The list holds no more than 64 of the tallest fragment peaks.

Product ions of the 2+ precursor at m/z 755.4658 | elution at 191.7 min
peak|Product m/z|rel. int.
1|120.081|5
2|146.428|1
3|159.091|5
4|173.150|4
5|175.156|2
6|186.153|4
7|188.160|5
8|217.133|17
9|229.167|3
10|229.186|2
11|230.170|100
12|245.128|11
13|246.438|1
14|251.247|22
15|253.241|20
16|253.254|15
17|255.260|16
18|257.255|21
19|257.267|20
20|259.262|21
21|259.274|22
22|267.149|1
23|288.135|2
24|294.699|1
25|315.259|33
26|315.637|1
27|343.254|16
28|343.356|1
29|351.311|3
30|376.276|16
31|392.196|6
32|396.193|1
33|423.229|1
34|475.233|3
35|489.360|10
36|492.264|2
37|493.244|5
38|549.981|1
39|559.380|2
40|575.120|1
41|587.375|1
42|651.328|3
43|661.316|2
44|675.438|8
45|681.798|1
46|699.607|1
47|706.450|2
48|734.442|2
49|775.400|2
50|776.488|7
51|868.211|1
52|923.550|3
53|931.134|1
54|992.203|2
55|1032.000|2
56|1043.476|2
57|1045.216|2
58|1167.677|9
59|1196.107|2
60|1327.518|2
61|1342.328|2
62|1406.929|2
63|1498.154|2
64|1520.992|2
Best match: (+229.16)-IPFFTWIK(+229.16) (very high)
Modified residues: a TMT 6/10/11-plex tag on the N-terminus and a TMT 6/10/11-plex tag on K8
Formula: C72[13C]8H118N12[15N]2O14
Monoisotopic mass: 1508.9161 Da
Matched intensity: 47%
Cleavages seen: 6 of 7
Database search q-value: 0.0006
Fragment annotation: {"imm F": 120.081, "imm W": 159.091, "cleaved tag": 230.170, "a1+": 315.259, "b1+": 343.254, "y1+": 376.276, "PFF internal": 392.196, "FFT internal": 396.193, "y2+": 489.360, "PFFT internal": 493.244, "a3+": 559.380, "b3+": 587.375, "y3+": 675.438, "a4+": 706.450, "b4+": 734.442, "y4+": 776.488, "y5+": 923.550, "y7+": 1167.677}

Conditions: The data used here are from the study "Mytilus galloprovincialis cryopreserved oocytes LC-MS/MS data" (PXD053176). The sample was prepared from Mytilus galloprovincialis. Sample details: material: oocytes; multiplexed conditions: seawater control, DMSO 1.5 M, ethylene glycol 1.5 M, each cryoprotectant with flash freezing or monitored slow freezing; fraction: 8. Proteins were cut into peptides with trypsin. The spectra were recorded on LTQ Orbitrap Elite.